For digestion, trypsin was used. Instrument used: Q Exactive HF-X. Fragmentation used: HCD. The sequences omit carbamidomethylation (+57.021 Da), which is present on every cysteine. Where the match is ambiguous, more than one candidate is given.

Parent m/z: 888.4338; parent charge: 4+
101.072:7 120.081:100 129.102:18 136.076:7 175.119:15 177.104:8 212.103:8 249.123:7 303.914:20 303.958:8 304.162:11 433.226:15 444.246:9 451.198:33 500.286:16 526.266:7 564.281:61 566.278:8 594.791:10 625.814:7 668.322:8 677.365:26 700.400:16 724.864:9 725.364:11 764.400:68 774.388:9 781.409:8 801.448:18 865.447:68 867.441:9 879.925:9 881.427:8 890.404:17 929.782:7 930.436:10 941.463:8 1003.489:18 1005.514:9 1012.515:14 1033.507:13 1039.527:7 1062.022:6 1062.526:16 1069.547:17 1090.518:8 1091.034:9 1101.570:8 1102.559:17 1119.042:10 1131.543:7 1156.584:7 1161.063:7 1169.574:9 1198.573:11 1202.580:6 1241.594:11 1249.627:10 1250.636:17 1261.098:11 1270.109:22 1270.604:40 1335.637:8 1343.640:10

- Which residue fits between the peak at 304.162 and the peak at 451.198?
  Subtraction gives 147.036, which matches the residue mass of methionine (M) with oxidation (147.035).

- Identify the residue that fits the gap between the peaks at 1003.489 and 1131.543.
  The peaks are 128.054 apart, matching glutamine (Q) with residue mass 128.059.

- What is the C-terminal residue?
  R, arginine.

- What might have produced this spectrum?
  KLSDQCTGLQGFLVFHSFGGGTGSGFTSLLM[Oxidation]ER
ID confidence: 99%

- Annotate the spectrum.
  101.072 immonium Q; 120.081 immonium F; 175.119 y1; 249.123 int. FT; 304.162 y2; 433.226 y7²⁺; 444.246 b4; 451.198 y3; 500.286 y4-CH4SO; 526.266 y9-H2O²⁺; 564.281 y4; 566.278 b10²⁺; 594.791 b11²⁺; 668.322 b12²⁺; 677.365 y5; 700.400 y6-CH4SO; 724.864 b13²⁺; 725.364 b13²⁺ isotope; 764.400 y6; 801.448 y7-CH4SO; 865.447 y7; 890.404 b8; 929.782 b27³⁺; 1003.489 b9; 1012.515 y8; 1033.507 b18²⁺; 1062.022 b19²⁺; 1062.526 b19²⁺ isotope; 1119.042 b21²⁺; 1131.543 b10; 1161.063 b22-NH3²⁺; 1169.574 b22²⁺; 1241.594 b24²⁺; 1250.636 y12-CH4SO; 1261.098 b25-H2O²⁺; 1270.109 b25²⁺; 1270.604 b25²⁺ isotope; 1335.637 b12; 1343.640 b26²⁺

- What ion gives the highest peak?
  m/z 120.081 is due to immonium F, that is, the immonium ion of phenylalanine.

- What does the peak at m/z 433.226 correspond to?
  At m/z 433.226 the ion is y7²⁺, which denotes the last 7 residues (TSLLMER), charge 2+.

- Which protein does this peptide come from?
  Tubulin alpha-4A chain (Tuba4a, P68368), residues 124 to 156.

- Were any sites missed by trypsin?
  1 missed: after K1.